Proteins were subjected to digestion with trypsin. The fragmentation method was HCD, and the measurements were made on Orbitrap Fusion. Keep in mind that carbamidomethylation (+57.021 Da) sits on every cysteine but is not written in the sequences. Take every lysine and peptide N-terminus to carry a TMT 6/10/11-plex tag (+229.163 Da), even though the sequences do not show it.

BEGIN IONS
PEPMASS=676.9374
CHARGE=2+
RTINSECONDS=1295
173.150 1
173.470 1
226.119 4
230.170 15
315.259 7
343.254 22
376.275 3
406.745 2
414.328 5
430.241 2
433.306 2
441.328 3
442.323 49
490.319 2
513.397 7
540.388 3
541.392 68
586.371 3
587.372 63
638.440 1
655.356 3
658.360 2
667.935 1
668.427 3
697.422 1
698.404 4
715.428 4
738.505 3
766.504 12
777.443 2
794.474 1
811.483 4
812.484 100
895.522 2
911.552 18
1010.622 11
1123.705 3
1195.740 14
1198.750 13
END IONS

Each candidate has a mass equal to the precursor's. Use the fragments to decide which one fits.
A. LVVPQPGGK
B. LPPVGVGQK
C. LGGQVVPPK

The answer is A. Count of matched b and y ions: 13 for A, 3 for B and 3 for C.

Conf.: 0.99
Ions assigned:
- y1+, 376.275
- y3+, 490.319
- y4+, 587.372
- y5+, 715.428
- y6+, 812.484
- y6++, 406.745
- y7+, 911.552
- y8+, 1010.622
- b1+, 343.254
- b2+, 442.323
- b3+, 541.392
- b4+, 638.440
- b5+, 766.504
- y5-NH3+, 698.404
- a1+, 315.259
- a2+, 414.328
- a3+, 513.397
- a5+, 738.505
- precursor-H2O++, 667.935
- precursor-NH3++, 668.427
- internal-PQ, 226.119
- tag ion, 230.170